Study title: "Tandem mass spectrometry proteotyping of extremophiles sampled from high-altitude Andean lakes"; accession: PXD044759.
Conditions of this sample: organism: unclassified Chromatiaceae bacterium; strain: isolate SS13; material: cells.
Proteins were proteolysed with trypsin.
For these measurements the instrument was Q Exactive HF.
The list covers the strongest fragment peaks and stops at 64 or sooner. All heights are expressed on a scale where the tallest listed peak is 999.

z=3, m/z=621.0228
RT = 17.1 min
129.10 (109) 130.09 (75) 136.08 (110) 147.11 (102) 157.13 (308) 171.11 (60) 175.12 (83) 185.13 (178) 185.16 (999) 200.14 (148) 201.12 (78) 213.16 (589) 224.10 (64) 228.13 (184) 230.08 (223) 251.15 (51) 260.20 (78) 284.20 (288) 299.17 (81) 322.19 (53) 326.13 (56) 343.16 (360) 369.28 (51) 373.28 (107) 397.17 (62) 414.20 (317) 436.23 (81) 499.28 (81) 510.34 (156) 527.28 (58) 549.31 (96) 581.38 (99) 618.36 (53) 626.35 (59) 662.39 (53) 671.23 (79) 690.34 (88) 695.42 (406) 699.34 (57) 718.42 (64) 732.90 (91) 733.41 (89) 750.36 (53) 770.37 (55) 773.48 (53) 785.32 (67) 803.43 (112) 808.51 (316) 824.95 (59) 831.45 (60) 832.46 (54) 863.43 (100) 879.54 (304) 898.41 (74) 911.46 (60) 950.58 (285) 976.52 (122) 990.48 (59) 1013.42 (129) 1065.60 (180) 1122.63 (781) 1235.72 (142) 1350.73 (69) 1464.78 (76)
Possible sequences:
- IVAINDLGDAAINAHLLK, near certain
Calculated mass: 1860.0469 Da; Precursor error: -0.2 ppm; Matched intensity: 78%; Cleavages seen: 16 of 17; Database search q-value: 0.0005; Observed mass: 1860.047 Da
Matched peaks: y1 = 147.11, y2 = 260.20, y3 = 373.28, y4 = 510.34, y5 = 581.38, y6 = 695.42, y7 = 808.51, y8 = 879.54, y9 = 950.58, y10 = 1065.60, y11 = 1122.63, y12 = 1235.72, y12++ = 618.36, y13 = 1350.73, y14 = 1464.78, y14++ = 732.90, y16++ = 824.95, b2 = 213.16, b3 = 284.20, b6 = 626.35, y1-H2O = 129.10, y1-NH3 = 130.09, a2 = 185.16, AI-CO internal = 157.13, VA internal = 171.11, AI internal = 185.13, IN-CO internal = 200.14, IN internal = 228.13, ND internal = 230.08, HL internal = 251.15, AIN internal = 299.17, AHL internal = 322.19, IND internal = 343.16, AIND internal = 414.20, INAH internal = 436.23